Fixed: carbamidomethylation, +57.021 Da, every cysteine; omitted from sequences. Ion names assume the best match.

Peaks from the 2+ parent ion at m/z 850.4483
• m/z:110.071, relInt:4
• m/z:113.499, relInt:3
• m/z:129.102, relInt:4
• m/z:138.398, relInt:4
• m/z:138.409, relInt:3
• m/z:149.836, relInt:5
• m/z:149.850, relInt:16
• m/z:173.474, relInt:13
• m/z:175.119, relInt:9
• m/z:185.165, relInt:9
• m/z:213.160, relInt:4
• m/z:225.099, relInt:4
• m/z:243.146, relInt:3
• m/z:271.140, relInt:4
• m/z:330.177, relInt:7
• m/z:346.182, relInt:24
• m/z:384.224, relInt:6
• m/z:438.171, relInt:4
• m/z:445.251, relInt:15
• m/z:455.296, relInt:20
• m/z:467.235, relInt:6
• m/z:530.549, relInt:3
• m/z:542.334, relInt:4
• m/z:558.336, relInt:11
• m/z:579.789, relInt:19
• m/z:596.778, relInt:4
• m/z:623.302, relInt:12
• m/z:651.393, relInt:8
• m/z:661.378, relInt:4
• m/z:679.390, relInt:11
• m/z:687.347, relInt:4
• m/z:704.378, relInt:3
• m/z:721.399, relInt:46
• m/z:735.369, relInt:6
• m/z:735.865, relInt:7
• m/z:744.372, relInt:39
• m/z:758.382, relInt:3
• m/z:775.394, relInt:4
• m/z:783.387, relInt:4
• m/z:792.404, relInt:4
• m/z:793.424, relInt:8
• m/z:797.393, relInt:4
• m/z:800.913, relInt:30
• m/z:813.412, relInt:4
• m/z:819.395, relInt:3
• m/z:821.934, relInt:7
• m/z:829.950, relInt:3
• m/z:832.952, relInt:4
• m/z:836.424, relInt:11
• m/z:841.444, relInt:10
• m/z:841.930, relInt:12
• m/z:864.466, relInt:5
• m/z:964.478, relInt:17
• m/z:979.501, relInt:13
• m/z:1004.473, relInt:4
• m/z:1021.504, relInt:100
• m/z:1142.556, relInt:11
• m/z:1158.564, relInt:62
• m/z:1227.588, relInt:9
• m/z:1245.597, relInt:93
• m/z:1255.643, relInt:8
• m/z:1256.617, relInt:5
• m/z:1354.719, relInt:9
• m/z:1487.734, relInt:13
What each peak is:
* 175.119 = y1 +R
* 346.182 = y3 +GN
* 445.251 = y4 +V
* 558.336 = y5 +L
* 721.399 = y6 +Y
* 836.424 = y7 +D
* 964.478 = y8 +Q
* 1021.504 = y9 +G
* 1158.564 = y10 +H
* 579.789 = y10^2+
* 1245.597 = y11 +S
* 623.302 = y11^2+
* 1487.734 = y12 +K(gg)
* 744.372 = y12^2+
* 800.913 = y13^2+ +L
* 213.160 = b2 +VL
* 455.296 = b3 +K(gg)
* 542.334 = b4 +S
* 679.390 = b5 +H
* 864.466 = b7 +GQ
* 979.501 = b8 +D
* 1142.556 = b9 +Y
* 1255.643 = b10 +L
* 1354.719 = b11 +V
* 704.378 = y6-NH3
* 819.395 = y7-NH3
* 1004.473 = y9-NH3
* 1227.588 = y11-H2O
* 735.369 = y12-H2O^2+
* 735.865 = y12-NH3^2+
* 792.404 = y13-NH3^2+
* 661.378 = b5-H2O
* 185.165 = a2
* 651.393 = a5
* 841.444 = precursor-H2O^2+
* 841.930 = precursor-NH3^2+
* 225.099 = internal SH
* 271.140 = internal VGN
* 330.177 = internal K(gg)S
* 384.224 = internal LVGN
* 438.171 = internal HGQD
* 467.235 = internal K(gg)SH
* 110.071 = immonium H
Putative peptide: VLK(gg)SHGQDYLVGNR
ID confidence: confident, 99%
Chemical formula: C73H118N24O23; Precursor mass error: +1.1 ppm; Cleavages seen: 12 of 13; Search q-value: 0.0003; Order not shown by the fragments: G12-N13

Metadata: Origin (species): Mus musculus. Recorded for this sample: material: liver tissue; health: hepatocellular carcinoma. Enzymatic digestion was performed using trypsin. Tandem mass spectra were obtained on Orbitrap Fusion by means of HCD fragmentation.